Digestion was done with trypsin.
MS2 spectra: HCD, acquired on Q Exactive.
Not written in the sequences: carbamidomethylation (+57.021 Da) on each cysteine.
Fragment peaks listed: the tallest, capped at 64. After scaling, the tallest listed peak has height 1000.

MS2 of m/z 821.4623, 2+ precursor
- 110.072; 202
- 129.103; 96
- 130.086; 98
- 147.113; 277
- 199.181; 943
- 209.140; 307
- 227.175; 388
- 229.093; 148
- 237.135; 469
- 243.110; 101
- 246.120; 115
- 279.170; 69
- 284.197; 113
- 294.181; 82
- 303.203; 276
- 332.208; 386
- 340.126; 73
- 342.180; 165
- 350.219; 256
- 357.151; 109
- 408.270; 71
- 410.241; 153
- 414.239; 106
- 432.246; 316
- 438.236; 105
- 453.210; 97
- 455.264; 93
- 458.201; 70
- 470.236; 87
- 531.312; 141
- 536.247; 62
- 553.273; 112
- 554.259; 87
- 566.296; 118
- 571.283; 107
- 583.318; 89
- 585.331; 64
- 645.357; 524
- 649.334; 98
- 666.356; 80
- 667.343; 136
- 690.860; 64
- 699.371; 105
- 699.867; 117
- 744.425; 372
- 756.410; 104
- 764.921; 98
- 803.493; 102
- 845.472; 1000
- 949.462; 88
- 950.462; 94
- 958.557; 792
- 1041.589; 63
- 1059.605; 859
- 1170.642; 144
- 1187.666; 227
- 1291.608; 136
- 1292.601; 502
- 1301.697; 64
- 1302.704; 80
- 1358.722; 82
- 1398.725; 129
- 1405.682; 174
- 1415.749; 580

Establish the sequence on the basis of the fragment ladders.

Taking the precursor at m/z 821.4623 with its charge of 2+, we get a neutral mass of 1640.910 Da.

y ions read from the C-terminal end; the starting point is water plus a proton (19.018):
y1 147.113: +128.095 = K
y ion 303.203: +156.090 = a gap that fits R, or G + V (order open)
y ion 432.246: +129.043 = E
y ion 531.312: +99.066 = V
y ion 645.357: +114.045 = N
y ion 744.425: +99.068 = V
y ion 845.472: +101.047 = T
y ion 958.557: +113.085 = L/I
y ion 1059.605: +101.048 = T
y ion 1187.666: +128.061 = Q
y ion 1301.697: +114.031 = N
y ion 1358.722: +57.025 = G
y ion 1415.749: +57.027 = G
MH+ minus the last y ion: 226.17 = possibly L/I + L/I

In the b series, reading runs from the N-terminus and begins at a proton (1.007):
b2 227.175: +226.168 = possibly L/I + L/I
b3 284.197: +57.022 = G
b5 455.264: +171.067 = a gap that fits G + N (order open)
b6 583.318: +128.054 = Q

Result: [gap 226.168]GGNQTLTVNVE[gap 156.090]K, incomplete where a mass is shown. L is written for L/I.

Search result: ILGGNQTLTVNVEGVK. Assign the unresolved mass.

The gap of 226.168 is IL, calculated 226.168.
The gap of 156.090 is GV, calculated 156.090.
Calculated mass 1640.910 Da; observed 1640.910 Da.

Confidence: 0.99
Assignments: y1-H2O (129.103), y1-NH3 (130.086), y1 (147.113), a2 (199.181), b2 (227.175), int GGN (229.093), int NQ (243.110), b3 (284.197), y3 (303.203), int LGGN (342.180), int GGNQ (357.151), y4-H2O (414.239), y4 (432.246), b5-NH3 (438.236), b5 (455.264), y5 (531.312), b6-NH3 (566.296), b6 (583.318), y11-H2O++ (585.331), y6 (645.357), b7-H2O (666.356), b7-NH3 (667.343), y14-H2O++ (699.371), y14-NH3++ (699.867), y7 (744.425), y15-NH3++ (756.410), y15++ (764.921), y8 (845.472), y9 (958.557), y10-H2O (1041.589), y10 (1059.605), y11-NH3 (1170.642), y11 (1187.666), y12 (1301.697), y12 iso1 (1302.704), y13 (1358.722), y14-NH3 (1398.725), y14 (1415.749)